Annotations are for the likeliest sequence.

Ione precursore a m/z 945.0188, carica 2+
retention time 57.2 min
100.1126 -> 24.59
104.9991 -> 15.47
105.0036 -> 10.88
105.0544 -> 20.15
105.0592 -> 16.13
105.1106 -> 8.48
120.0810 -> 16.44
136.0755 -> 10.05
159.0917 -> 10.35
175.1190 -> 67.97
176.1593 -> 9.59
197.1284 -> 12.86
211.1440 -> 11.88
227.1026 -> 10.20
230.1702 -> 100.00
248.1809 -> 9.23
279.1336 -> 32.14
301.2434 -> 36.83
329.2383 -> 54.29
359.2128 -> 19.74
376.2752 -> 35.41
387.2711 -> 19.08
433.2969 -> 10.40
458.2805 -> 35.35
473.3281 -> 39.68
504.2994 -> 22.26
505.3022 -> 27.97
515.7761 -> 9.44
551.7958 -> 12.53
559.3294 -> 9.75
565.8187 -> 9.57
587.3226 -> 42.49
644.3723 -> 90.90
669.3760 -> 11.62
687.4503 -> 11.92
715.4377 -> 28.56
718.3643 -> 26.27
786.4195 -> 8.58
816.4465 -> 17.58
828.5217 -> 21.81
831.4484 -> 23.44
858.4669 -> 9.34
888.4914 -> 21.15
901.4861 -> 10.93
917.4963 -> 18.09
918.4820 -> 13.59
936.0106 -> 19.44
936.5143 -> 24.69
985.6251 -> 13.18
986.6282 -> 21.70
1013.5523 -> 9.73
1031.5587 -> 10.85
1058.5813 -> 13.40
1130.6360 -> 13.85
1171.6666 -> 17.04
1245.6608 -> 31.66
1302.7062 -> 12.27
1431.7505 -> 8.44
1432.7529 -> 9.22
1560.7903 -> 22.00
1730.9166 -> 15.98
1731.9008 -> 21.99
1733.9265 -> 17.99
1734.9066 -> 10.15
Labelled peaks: 230.17 tag ion; 644.37 y5; 175.12 y1; 329.24 b1; 587.32 b3; 301.24 a1; 458.28 b2; 1245.66 b9; 718.36 b4; 936.51 precursor-H2O++ M+1; 831.45 b5; 1560.79 y13; 936.01 precursor-H2O++; 387.27 y3; 1171.67 y10; 1130.64 b8; 918.48 b6; 1058.58 y9; 1302.71 y11; 1031.56 b7; 559.33 a3; 1013.55 b7-H2O; 858.47 y7; 1432.75 y12 M+1; 1431.75 y12
Top candidate: [+229.1629]-VEEMLSLVDQELVR (prob. 99%)
Precursor error: +2.7 ppm
Matched intensity: 52%
Bonds covered: 11 of 13
Protein: Cell division protein FtsA (ftsA, A0A6P1ZMZ6)
Location: 297-310

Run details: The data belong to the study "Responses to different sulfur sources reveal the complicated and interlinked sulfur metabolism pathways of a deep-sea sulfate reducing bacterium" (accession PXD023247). Sample organism: Oceanidesulfovibrio marinus. Conditions of this sample: run type: fraction series; strain: CS1; material: cells. Peptides were generated by digestion with trypsin. Run on Q Exactive Plus, fragmented with HCD.